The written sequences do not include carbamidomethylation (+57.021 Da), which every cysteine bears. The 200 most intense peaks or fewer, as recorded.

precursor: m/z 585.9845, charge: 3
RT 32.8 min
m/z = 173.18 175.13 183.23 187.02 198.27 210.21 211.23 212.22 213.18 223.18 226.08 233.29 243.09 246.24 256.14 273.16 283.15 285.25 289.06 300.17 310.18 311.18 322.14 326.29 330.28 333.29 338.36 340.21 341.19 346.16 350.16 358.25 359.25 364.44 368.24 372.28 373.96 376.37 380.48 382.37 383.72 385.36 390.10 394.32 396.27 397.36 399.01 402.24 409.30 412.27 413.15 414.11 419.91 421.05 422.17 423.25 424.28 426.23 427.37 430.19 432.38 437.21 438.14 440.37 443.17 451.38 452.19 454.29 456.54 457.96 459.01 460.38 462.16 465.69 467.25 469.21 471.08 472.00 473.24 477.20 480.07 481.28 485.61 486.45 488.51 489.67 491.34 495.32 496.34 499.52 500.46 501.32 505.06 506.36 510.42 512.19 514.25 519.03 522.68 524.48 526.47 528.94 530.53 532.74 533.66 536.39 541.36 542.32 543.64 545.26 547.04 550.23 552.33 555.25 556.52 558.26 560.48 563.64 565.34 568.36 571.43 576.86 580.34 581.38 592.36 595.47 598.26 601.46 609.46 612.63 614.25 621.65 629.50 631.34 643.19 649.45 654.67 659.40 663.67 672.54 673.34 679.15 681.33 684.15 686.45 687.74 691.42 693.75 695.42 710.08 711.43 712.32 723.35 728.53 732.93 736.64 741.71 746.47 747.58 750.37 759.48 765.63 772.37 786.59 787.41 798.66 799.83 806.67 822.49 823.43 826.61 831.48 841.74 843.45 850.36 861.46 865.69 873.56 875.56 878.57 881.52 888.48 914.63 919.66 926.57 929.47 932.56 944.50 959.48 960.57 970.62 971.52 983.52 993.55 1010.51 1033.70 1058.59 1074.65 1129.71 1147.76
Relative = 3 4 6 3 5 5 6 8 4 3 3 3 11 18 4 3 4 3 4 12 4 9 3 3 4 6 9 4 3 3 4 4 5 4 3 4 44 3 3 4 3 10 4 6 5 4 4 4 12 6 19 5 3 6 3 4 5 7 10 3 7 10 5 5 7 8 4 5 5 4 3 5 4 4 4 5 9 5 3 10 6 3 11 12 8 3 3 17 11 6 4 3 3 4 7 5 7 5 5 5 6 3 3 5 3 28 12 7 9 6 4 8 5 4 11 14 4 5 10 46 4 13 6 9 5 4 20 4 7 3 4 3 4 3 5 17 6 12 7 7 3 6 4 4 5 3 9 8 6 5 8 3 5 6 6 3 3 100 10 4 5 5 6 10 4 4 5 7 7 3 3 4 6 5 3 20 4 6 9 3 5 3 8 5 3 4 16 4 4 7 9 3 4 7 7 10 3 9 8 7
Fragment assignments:
  175.13 y1
  243.09 b2
  300.17 b3
  338.36 y2
  373.96 y6^2
  413.15 b4
  414.11 b4 isotope
  437.21 y3
  536.39 y4
  565.34 y10-H2O^2
  581.38 a6
  609.46 b6
  649.45 y5
  746.47 y6
  747.58 y6 isotope
  875.56 y7
  881.52 b9
  932.56 y8
  1010.51 b10
  1033.70 y9
Candidates, best first: {"NQGIPVNTGEPIVVYR": "99%"}
PTMs: none; Mass error: +0.1 ppm; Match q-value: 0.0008; Neutral mass: 1754.932 Da

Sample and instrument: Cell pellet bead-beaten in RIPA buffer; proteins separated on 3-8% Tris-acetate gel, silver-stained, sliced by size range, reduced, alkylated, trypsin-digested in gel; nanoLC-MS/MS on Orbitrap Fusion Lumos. Recorded for this sample: run type: fraction series; organism: Candidatus Nanohaloarchaeum antarcticus with Halorubrum lacusprofundi (enrichment co-culture); material: cells (whole cell protein extract); extract: SDS-PAGE gel slice, in-gel trypsin digest; fraction: gel slice 175-315 kDa. The sample was digested using trypsin. Data acquired on Orbitrap Fusion Lumos. The fragment scans are low resolution (about ±0.5 m/z).